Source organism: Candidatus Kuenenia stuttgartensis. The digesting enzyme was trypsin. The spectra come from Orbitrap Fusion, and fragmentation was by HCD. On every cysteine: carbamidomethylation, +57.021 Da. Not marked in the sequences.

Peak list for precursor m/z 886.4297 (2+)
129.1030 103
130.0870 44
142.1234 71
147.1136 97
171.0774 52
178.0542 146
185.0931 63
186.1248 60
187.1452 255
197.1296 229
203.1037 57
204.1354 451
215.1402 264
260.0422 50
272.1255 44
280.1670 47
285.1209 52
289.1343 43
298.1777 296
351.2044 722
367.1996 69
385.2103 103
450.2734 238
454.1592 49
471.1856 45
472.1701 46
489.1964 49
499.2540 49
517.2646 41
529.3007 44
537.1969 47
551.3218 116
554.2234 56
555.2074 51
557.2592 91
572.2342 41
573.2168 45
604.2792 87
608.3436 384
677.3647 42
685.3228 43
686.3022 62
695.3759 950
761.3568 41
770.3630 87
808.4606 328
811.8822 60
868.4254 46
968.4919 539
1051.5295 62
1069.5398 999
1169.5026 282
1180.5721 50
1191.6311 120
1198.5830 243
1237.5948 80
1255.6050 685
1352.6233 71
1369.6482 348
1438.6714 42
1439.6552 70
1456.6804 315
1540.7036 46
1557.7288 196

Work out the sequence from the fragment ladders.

The precursor ion at m/z 886.4297 carries charge 2+, so its neutral mass is 1770.845 Da.

Here is the y series, read from the C-terminus and starting from water plus a proton (19.018):
y1 147.1136: +128.0958 = K
y2 204.1354: +57.0218 = G
y3 351.2044: +147.0690 = F
y4 450.2734: +99.0690 = V
y5 551.3218: +101.0484 = T
y6 608.3436: +57.0218 = G
y7 695.3759: +87.0323 = S
y8 808.4606: +113.0847 = L/I
y9 968.4919: +160.0313 = C(+57.02)
y10 1069.5398: +101.0479 = T
y11 1198.5830: +129.0432 = E
y12 1255.6050: +57.0220 = G
y13 1369.6482: +114.0432 = N
y14 1456.6804: +87.0322 = S
y15 1557.7288: +101.0484 = T
Subtracting the last y ion from MH+: 214.12 = a gap that could be L/I + T

Starting from a proton (1.007), the b series reads from the N-terminus:
b2 215.1402: +214.1329 = a gap that could be L/I + T
b? 517.2646: +302.1244 = an unresolved gap

What the steps support is (214.1329 Da)TSNGETCLSGTVFGK; they leave the rest open. Leu and Ile weigh the same, so both are written L.

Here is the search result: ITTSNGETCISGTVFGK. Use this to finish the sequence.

214.1329 = IT (calculated 214.132)
The peptide's calculated mass is 1770.846 Da.

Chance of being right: 99%
Labelled peaks: 147.1136 (y1+), 204.1354 (y2+), 351.2044 (y3+), 450.2734 (y4+), 551.3218 (y5+), 608.3436 (y6+), 695.3759 (y7+), 808.4606 (y8+), 968.4919 (y9+), 1069.5398 (y10+), 1198.5830 (y11+), 1255.6050 (y12+), 1369.6482 (y13+), 685.3228 (y13++), 1456.6804 (y14+), 1557.7288 (y15+), 215.1402 (b2+), 517.2646 (b5+), 129.1030 (y1-H2O+), 130.0870 (y1-NH3+), 186.1248 (y2-H2O+), 677.3647 (y7-H2O+), 1051.5295 (y10-H2O+), 1180.5721 (y11-H2O+), 1237.5948 (y12-H2O+), 1352.6233 (y13-NH3+), 1438.6714 (y14-H2O+), 1439.6552 (y14-NH3+), 1540.7036 (y15-NH3+), 770.3630 (y15-H2O++), 197.1296 (b2-H2O+), 298.1777 (b3-H2O+), 385.2103 (b4-H2O+), 499.2540 (b5-H2O+), 557.2592 (b6-NH3+), 686.3022 (b7-NH3+), 187.1452 (a2+), 185.0931 (int. TT-H2O), 203.1037 (int. TT)